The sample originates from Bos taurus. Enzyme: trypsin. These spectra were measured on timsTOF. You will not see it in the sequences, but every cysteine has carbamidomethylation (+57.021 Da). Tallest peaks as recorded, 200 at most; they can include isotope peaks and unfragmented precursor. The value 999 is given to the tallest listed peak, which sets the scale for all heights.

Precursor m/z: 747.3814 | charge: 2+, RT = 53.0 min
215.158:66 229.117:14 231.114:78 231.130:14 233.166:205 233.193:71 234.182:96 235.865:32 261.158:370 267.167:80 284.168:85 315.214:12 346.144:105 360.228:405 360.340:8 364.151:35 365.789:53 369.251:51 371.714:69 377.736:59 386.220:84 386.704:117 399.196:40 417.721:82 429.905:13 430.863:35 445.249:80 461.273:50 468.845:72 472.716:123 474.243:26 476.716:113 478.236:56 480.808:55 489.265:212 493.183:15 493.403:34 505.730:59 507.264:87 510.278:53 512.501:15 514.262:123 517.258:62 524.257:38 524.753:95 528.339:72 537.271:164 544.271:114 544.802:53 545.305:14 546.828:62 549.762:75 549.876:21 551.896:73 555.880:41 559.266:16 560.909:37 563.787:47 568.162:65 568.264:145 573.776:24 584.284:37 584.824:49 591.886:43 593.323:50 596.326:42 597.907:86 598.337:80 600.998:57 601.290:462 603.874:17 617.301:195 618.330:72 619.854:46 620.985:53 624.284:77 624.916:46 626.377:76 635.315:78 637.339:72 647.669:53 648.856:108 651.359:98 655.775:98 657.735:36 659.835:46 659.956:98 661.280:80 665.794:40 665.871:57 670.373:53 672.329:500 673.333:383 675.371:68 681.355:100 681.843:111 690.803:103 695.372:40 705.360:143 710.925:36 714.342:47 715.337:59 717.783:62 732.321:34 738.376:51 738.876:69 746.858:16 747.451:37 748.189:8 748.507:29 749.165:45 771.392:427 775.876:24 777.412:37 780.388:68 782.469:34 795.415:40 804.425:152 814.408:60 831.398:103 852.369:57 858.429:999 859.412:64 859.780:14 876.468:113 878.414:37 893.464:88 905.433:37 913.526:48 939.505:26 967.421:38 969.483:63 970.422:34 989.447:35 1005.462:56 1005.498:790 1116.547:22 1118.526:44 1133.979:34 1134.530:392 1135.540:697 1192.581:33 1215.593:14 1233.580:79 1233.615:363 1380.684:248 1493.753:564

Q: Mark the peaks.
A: y2 +HK at 284.17; y4 +ET at 514.26; y5 +S at 601.29; y6 +A at 672.33; y7 +V at 771.39; y8 +S at 858.43; y9 +F at 1005.50; y10 +E at 1134.53; y11 +V at 1233.62; y11^2 at 617.30; y12 +F at 1380.68; b2 +IF at 261.16; b3 +V at 360.23; b4 +E at 489.27; b8 at 893.46; y10-NH3^2 at 559.27; y11-H2O at 1215.59; y12-H2O^2 at 681.84; b5-H2O at 618.33; b6-H2O at 705.36; b7-H2O at 804.43; b11-H2O at 1192.58; a2 at 233.17; a4 at 461.27; precursor-H2O^2 at 738.38; precursor-NH3^2 at 738.88; precursor at 1493.75; int. VE at 229.12; int. EFS at 364.15; y6 13C at 673.33

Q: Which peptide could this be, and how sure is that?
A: IFVEFSVASETHK (confidence 99%)

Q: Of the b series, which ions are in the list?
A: b2, b3, b4 and b8.

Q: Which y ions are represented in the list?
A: y2, y4, y5, y6, y7, y8, y9, y10, y11 and y12.